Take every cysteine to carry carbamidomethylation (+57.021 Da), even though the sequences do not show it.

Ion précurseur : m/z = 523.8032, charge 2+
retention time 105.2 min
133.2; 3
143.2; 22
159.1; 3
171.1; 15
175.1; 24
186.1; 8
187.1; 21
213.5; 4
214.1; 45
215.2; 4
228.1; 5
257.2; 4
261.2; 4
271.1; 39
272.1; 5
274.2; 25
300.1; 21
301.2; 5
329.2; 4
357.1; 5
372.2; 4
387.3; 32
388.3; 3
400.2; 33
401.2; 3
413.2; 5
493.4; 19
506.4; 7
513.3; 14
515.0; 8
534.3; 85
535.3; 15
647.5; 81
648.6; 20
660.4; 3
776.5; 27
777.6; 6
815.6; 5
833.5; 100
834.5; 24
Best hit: [Carbamyl]-GLGELFIVR 0.90
Modified residues: carbamylation on the N-terminus; Precursor error: -0.2 ppm; Bonds covered: 7 of 8; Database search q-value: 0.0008; Order not shown by the fragments: G1-L2
Marked peaks:
175.1	y1
186.1	a2
214.1	b2
257.2	y2-NH3
271.1	b3
274.2	y2
372.2	a4
387.3	y3
388.3	y3 isotope
400.2	b4
401.2	b4 isotope
513.3	b5
515.0	p-H2O++
534.3	y4
535.3	y4 isotope
647.5	y5
648.6	y5 isotope
660.4	b6
776.5	y6
777.6	y6 isotope
815.6	y7-H2O
833.5	y7
834.5	y7 isotope

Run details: Material from Methylorubrum extorquens PA1 was analysed. Recorded for this sample: strain: PA1; material: bacterial cells; setting: in planta (Arabidopsis thaliana phyllosphere). The proteins were cleaved with trypsin. Instrument = Orbitrap Fusion; fragmentation = HCD. Fragment tolerance: 0.5 m/z.